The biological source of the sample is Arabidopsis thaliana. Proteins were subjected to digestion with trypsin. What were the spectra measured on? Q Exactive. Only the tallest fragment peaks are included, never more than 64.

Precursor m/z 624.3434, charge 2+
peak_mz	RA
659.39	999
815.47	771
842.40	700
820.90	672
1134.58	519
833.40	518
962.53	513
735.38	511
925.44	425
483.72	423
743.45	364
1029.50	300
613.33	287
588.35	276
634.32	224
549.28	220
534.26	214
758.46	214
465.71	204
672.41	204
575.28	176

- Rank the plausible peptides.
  {"LGDFGVAAQLTR": "99%"}

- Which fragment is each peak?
  659.39 = y6, 815.47 = y8, 842.40 = b9-17, 1134.58 = y11, 962.53 = y9, 588.35 = y5, 758.46 = y7

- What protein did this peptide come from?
  Serine/threonine-protein kinase 1 (SIK1, O24527), residues 387 to 398 (other genes whose proteins hold it: 3).